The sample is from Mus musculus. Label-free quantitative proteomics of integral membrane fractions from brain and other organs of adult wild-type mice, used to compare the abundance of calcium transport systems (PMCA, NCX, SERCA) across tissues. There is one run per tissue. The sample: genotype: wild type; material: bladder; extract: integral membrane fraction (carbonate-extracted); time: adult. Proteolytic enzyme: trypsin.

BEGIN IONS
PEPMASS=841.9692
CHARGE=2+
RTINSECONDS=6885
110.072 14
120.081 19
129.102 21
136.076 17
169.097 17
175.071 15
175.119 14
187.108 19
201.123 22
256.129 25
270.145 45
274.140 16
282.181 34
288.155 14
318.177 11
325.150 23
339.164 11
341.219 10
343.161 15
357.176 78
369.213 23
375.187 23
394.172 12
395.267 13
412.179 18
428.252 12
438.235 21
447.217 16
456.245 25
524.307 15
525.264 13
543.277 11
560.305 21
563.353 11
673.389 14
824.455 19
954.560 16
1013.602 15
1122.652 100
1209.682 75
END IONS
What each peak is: 318.177 [y3], 447.217 [y4], 560.305 [y5], 673.389 [y6], 954.560 [y9], 1122.652 [y11], 1209.682 [y12], 175.071 [b2], 288.155 [b3], 375.187 [b4], 129.102 [y1-H2O], 187.108 [y2-NH3], 270.145 [b3-H2O], 357.176 [b4-H2O], 456.245 [b5-H2O], 543.277 [b6-H2O], 824.455 [b9-H2O], 169.097 [PA internal], 201.123 [SI internal], 256.129 [SPA internal], 274.140 [SVS internal], 282.181 [PAL internal], 369.213 [SPAL internal], 395.267 [LPAL internal], 524.307 [PALLE internal], 563.353 [PALPAL internal]
Peptide call: SSISVSPALPALLENGK
Match probability: 0.99
Runners-up: none close
Molecular formula: C74H127N19O25
Precursor mass error: -0.7 ppm
Explained intensity: 77%
Cleavages seen: 10 of 16
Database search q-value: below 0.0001
Protein: Inositol 1,4,5-triphosphate receptor associated 1 (Irag1, Q9WUX5)
Residues: 719-735
Organism: Mus musculus
Neutral mass: 1681.924 Da